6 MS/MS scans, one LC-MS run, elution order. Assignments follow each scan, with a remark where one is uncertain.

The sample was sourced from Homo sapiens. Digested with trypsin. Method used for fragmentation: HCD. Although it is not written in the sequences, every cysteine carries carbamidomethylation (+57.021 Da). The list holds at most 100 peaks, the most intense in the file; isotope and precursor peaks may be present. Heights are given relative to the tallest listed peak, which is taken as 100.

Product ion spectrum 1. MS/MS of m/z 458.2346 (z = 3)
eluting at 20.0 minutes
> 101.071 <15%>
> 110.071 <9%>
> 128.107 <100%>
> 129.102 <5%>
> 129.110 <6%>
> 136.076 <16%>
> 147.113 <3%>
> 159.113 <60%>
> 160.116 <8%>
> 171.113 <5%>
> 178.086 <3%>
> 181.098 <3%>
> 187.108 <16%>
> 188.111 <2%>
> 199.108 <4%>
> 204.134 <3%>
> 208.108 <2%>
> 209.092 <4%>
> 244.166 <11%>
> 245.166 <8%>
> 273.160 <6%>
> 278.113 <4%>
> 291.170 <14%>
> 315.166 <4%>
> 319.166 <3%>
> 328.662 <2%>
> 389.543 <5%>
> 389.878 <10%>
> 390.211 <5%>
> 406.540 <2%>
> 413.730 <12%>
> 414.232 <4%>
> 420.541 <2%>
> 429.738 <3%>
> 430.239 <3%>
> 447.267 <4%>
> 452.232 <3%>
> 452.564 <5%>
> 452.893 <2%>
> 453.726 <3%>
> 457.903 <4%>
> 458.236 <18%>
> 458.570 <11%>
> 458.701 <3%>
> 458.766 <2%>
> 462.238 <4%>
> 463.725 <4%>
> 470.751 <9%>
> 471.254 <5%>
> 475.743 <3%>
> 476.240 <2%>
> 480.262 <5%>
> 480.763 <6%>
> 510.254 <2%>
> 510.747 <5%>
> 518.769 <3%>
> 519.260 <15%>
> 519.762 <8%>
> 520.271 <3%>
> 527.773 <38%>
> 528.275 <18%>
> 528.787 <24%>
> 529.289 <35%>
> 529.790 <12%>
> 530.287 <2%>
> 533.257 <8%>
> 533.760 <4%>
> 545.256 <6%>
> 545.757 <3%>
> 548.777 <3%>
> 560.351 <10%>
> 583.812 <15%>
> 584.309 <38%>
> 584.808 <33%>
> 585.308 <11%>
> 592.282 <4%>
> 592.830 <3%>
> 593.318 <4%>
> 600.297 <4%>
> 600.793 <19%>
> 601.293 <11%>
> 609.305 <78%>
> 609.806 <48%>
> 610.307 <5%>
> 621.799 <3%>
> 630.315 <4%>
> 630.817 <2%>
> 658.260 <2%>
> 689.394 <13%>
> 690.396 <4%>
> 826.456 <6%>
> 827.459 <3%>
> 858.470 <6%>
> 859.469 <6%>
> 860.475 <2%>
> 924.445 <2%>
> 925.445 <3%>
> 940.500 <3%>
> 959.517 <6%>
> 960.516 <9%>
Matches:
* [Acetyl]-LYNNHEIRSGK (99%)
Ions assigned: 110.071 -> immonium H; 128.107 -> a1; 129.102 -> y1-18; 129.110 -> a1 isotope; 136.076 -> immonium Y; 147.113 -> y1; 187.108 -> y2-17; 188.111 -> y2-17 isotope; 204.134 -> y2; 278.113 -> internal-YN; 291.170 -> y3; 319.166 -> b2; 406.540 -> y10^3; 413.730 -> y7^2; 414.232 -> y7^2 isotope; 430.239 -> y4-17; 447.267 -> y4; 452.232 -> prec-18^3; 452.564 -> prec-17^3; 458.236 -> prec^3; 458.570 -> prec^3 isotope; 462.238 -> y8-17^2; 463.725 -> b7^2; 470.751 -> y8^2; 471.254 -> y8^2 isotope; 518.769 -> y9-18^2; 519.260 -> y9-17^2; 519.762 -> y9-17^2 isotope; 527.773 -> y9^2; 528.275 -> y9^2 isotope; 533.257 -> b8-17^2; 533.760 -> b8-17^2 isotope; 560.351 -> y5; 600.297 -> y10-18^2; 600.793 -> y10-17^2; 601.293 -> y10-17^2 isotope; 609.305 -> y10^2; 609.806 -> y10^2 isotope; 610.307 -> y10^2 2nd isotope; 689.394 -> y6; 690.396 -> y6 isotope; 826.456 -> y7; 827.459 -> y7 isotope; 940.500 -> y8

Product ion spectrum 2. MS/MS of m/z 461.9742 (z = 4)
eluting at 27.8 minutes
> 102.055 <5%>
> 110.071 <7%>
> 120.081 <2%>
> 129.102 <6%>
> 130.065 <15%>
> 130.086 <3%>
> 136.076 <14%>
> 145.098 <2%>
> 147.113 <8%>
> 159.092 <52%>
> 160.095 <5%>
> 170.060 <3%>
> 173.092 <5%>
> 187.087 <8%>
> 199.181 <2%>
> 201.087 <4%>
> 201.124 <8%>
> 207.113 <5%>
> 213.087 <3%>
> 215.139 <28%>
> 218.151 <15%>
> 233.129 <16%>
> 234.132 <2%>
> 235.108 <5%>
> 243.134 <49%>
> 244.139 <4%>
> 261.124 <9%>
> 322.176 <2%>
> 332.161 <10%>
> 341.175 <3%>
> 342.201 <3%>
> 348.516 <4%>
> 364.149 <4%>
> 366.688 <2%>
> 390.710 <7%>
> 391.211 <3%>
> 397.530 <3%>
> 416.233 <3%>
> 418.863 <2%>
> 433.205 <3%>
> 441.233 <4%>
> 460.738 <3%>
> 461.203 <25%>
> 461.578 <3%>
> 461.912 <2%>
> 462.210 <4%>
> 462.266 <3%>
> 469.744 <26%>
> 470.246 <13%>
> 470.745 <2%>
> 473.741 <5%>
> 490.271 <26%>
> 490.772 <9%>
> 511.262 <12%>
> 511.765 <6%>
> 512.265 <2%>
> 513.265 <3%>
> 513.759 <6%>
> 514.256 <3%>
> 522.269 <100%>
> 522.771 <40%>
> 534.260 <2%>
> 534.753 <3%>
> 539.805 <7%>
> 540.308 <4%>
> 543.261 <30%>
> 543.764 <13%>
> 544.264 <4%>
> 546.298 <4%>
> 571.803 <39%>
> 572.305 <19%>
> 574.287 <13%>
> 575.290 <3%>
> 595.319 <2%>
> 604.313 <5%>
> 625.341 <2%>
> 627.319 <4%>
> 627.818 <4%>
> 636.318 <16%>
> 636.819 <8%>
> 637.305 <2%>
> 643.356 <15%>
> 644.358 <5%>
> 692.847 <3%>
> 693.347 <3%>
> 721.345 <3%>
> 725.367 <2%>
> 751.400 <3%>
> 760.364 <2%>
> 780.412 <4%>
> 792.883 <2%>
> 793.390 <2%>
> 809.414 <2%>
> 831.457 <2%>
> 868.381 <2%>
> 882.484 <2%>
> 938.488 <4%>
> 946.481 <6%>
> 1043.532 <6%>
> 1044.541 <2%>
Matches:
* PYAELWM[Oxidation]GTHPRGDAK (99%)
Ions assigned: 102.055 -> immonium E; 110.071 -> immonium H; 129.102 -> y1-18; 130.086 -> y1-17; 136.076 -> immonium Y; 147.113 -> y1; 159.092 -> immonium W; 160.095 -> immonium W isotope; 187.087 -> y4-17^2; 201.124 -> y2-17; 218.151 -> y2; 233.129 -> a2; 234.132 -> a2 isotope; 261.124 -> b2; 322.176 -> y6^2; 332.161 -> b3; 364.149 -> internal-YAE; 390.710 -> y7^2; 391.211 -> y7^2 isotope; 441.233 -> y8^2; 469.744 -> y9^2; 470.246 -> y9^2 isotope; 470.745 -> y9^2 2nd isotope; 511.262 -> y10-64^2; 511.765 -> y10-64^2 isotope; 512.265 -> y10-64^2 2nd isotope; 534.260 -> y10-18^2; 534.753 -> y10-17^2; 543.261 -> y10^2; 543.764 -> y10^2 isotope; 544.264 -> y10^2 2nd isotope; 546.298 -> y5; 574.287 -> b5; 575.290 -> b5 isotope; 625.341 -> y6-18; 643.356 -> y6; 644.358 -> y6 isotope; 692.847 -> y12^2; 693.347 -> y12^2 isotope; 760.364 -> b6; 780.412 -> y7; 792.883 -> y14^2; 793.390 -> y14^2 isotope; 938.488 -> y9

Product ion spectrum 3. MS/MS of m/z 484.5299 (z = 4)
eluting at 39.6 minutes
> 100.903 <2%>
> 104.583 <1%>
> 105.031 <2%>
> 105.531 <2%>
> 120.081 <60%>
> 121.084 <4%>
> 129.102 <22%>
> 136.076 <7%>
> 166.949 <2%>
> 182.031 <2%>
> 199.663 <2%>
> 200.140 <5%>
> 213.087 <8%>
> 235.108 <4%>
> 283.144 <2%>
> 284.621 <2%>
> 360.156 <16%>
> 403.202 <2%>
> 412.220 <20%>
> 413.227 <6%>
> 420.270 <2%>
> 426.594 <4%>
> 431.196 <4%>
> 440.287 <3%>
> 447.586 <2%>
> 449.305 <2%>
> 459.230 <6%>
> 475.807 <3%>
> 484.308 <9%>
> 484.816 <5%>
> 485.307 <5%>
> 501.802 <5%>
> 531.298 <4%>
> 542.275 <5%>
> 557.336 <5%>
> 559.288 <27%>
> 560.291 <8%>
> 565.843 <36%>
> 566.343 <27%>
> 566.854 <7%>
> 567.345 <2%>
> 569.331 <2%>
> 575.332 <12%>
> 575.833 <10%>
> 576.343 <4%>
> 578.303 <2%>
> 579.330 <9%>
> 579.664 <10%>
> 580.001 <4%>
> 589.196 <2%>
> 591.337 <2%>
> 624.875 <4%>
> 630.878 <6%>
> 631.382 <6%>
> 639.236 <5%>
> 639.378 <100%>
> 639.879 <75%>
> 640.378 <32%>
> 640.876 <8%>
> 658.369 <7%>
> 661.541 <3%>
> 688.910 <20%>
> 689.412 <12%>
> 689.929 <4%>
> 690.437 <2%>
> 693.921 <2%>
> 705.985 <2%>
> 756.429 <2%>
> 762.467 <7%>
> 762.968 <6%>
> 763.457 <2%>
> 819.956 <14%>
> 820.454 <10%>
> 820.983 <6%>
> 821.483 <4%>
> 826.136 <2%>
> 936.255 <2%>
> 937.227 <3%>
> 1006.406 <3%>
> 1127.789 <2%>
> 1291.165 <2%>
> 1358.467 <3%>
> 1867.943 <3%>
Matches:
* KAPDFVFYAPRLRINK (90%)
Ions assigned: 120.081 -> immonium F; 121.084 -> immonium F isotope; 129.102 -> y1-18; 136.076 -> immonium Y; 200.140 -> b2; 213.087 -> internal-PD; 235.108 -> internal-YA; 360.156 -> internal-PDF; 412.220 -> b4; 413.227 -> b4 isotope; 426.594 -> y10^3; 431.196 -> internal-APDF; 440.287 -> y7-17^2; 475.807 -> y8-17^2; 557.336 -> y9-17^2; 559.288 -> b5; 560.291 -> b5 isotope; 565.843 -> y9^2; 566.343 -> y9^2 isotope; 579.330 -> y14^3; 579.664 -> y14^3 isotope; 580.001 -> y14^3 2nd isotope; 639.378 -> y10^2; 639.879 -> y10^2 isotope; 640.378 -> y10^2 2nd isotope; 640.876 -> y10^2 3rd isotope; 658.369 -> b6; 688.910 -> y11^2; 689.412 -> y11^2 isotope; 819.956 -> y13^2; 820.454 -> y13^2 isotope

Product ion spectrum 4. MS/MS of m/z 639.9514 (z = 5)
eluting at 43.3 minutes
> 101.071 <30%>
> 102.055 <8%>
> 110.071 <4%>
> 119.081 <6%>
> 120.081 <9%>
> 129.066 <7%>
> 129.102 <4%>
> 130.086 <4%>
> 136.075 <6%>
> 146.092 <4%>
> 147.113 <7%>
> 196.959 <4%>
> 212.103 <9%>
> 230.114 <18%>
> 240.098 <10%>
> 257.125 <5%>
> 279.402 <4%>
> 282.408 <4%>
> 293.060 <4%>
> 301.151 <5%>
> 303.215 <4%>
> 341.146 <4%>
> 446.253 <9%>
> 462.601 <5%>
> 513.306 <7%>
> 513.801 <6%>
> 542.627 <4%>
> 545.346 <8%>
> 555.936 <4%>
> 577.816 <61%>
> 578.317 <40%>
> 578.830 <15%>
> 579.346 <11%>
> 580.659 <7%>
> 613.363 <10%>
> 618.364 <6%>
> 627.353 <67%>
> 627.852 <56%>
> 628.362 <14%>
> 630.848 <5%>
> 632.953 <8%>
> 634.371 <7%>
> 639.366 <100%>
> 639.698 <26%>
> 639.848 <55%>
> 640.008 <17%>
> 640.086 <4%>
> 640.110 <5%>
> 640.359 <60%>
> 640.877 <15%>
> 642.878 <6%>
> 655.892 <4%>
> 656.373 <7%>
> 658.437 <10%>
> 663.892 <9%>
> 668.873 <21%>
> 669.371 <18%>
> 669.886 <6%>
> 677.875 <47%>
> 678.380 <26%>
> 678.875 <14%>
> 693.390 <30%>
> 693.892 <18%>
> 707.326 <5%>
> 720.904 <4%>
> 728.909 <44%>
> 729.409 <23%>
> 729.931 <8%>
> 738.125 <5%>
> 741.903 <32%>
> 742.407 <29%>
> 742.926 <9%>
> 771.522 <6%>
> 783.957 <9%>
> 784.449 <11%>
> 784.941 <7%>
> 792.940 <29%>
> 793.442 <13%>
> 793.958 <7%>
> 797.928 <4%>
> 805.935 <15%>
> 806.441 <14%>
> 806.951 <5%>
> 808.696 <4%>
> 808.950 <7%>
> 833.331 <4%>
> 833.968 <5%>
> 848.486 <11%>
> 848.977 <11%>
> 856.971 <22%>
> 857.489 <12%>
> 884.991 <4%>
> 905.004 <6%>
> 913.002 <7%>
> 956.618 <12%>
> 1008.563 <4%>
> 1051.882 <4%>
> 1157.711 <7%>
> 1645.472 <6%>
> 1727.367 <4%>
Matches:
* REAQLRASLEVTQQQATQAEGQLLELRK via the M+1 peak (90%)
Ions assigned: 101.071 -> immonium Q; 102.055 -> immonium E; 129.102 -> y1-18; 130.086 -> y1-17; 147.113 -> y1; 212.103 -> internal-TQ-18; 230.114 -> internal-TQ; 257.125 -> internal-QQ; 301.151 -> internal-QAT; 303.215 -> y2; 462.601 -> y12^3; 513.306 -> b9^2; 545.346 -> y4; 577.816 -> b10^2; 578.317 -> b10^2 isotope; 578.830 -> y10^2; 627.353 -> b11^2; 627.852 -> b11^2 isotope; 642.878 -> y11^2; 658.437 -> y5; 668.873 -> b12-18^2; 669.371 -> b12-18^2 isotope; 677.875 -> b12^2; 678.380 -> b12^2 isotope; 678.875 -> b12^2 2nd isotope; 693.390 -> y12^2; 693.892 -> y12^2 isotope; 728.909 -> y13^2; 729.409 -> y13^2 isotope; 741.903 -> b13^2; 742.407 -> b13^2 isotope; 771.522 -> y6; 792.940 -> y14^2; 793.442 -> y14^2 isotope; 805.935 -> b14^2; 806.441 -> b14^2 isotope; 856.971 -> y15^2; 1008.563 -> b9-17

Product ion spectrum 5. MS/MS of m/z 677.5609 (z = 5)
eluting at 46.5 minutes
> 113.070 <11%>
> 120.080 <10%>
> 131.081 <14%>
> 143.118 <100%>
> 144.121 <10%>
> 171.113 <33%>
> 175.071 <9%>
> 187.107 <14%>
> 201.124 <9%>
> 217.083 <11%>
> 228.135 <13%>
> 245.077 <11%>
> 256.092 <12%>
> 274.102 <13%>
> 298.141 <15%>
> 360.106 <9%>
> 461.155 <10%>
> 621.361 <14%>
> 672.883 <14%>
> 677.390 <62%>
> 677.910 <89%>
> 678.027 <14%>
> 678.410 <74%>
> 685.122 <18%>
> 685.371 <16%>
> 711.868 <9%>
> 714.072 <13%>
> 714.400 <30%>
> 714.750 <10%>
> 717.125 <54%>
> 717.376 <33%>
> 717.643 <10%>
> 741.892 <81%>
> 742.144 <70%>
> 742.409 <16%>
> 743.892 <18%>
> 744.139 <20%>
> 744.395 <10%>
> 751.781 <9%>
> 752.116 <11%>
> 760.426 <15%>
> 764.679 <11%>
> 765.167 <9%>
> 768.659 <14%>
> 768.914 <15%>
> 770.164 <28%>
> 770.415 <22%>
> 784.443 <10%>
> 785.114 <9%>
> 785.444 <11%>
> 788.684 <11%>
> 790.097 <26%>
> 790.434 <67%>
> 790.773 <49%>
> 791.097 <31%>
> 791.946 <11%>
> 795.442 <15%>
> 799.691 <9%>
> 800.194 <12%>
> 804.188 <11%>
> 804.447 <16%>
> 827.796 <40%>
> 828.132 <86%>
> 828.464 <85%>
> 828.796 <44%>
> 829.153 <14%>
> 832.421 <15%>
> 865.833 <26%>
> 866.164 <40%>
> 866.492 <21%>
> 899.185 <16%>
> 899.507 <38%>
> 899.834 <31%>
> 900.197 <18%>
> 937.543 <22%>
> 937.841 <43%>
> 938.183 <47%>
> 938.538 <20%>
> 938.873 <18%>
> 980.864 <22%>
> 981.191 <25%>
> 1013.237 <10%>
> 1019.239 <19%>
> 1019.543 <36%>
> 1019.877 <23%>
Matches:
* GLGTDEDTIIDIITHRSNVQRQQIRQTFK via the M+1 peak (45%)
Ions assigned: 120.080 -> immonium F; 143.118 -> a2; 144.121 -> a2 isotope; 171.113 -> b2; 228.135 -> b3; 714.072 -> y17^3; 790.097 -> y19^3; 790.434 -> y19^3 isotope; 790.773 -> y19^3 2nd isotope; 827.796 -> y20^3; 828.132 -> y20^3 isotope; 828.464 -> y20^3 2nd isotope; 828.796 -> y20^3 3rd isotope; 899.185 -> y22^3

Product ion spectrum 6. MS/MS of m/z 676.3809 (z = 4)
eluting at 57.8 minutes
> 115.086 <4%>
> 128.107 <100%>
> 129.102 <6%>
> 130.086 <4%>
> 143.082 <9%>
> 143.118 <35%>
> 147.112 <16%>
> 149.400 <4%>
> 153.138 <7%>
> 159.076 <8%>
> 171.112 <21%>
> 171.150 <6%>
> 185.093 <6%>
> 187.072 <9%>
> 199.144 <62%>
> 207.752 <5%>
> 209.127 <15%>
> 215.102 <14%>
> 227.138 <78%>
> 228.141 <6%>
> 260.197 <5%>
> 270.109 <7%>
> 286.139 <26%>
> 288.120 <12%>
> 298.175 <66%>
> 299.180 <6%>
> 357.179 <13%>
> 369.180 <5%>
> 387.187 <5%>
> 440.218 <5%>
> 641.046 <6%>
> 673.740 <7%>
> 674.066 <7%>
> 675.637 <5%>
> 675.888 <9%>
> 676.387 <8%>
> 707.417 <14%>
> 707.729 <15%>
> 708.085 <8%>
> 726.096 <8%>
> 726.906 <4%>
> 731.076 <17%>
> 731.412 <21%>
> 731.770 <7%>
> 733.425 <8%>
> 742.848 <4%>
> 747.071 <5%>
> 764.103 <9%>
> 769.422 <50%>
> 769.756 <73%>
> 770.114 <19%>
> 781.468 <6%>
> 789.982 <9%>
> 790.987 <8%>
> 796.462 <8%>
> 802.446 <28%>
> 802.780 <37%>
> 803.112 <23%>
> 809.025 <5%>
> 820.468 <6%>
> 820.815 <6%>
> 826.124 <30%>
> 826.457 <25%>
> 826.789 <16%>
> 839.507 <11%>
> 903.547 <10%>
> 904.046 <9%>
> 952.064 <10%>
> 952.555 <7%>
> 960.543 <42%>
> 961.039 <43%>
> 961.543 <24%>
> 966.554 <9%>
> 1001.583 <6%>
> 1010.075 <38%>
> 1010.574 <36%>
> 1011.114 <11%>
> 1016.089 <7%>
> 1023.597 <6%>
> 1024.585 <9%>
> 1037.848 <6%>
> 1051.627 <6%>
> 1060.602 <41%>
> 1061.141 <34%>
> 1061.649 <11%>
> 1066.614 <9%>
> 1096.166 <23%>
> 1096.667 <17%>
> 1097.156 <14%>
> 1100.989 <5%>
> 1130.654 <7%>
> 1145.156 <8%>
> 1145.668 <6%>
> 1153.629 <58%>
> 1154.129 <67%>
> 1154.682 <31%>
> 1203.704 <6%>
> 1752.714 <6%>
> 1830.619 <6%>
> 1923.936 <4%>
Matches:
* [Acetyl]-LAAVDATVNQVLASRYGIRGFPTIK (90%)
Ions assigned: 115.086 -> internal-AA-28; 128.107 -> a1; 129.102 -> y1-18; 130.086 -> y1-17; 143.082 -> internal-AA; 143.118 -> internal-AV-28; 147.112 -> y1; 159.076 -> internal-AS; 171.112 -> internal-AV; 187.072 -> internal-DA; 199.144 -> a2; 209.127 -> b2-18; 215.102 -> internal-VD; 227.138 -> b2; 228.141 -> b2 isotope; 260.197 -> y2; 270.109 -> internal-DAT-18; 286.139 -> internal-AVD; 288.120 -> internal-DAT; 298.175 -> b3; 299.180 -> b3 isotope; 387.187 -> internal-VDAT; 731.076 -> y20^3; 731.412 -> y20^3 isotope; 769.422 -> y21^3; 769.756 -> y21^3 isotope; 802.446 -> y22^3; 802.780 -> y22^3 isotope; 803.112 -> y22^3 2nd isotope; 826.124 -> y23^3; 826.457 -> y23^3 isotope; 826.789 -> y23^3 2nd isotope; 960.543 -> y17^2; 961.039 -> y17^2 isotope; 961.543 -> y17^2 2nd isotope; 1010.075 -> y18^2; 1010.574 -> y18^2 isotope; 1060.602 -> y19^2; 1153.629 -> y21^2; 1154.129 -> y21^2 isotope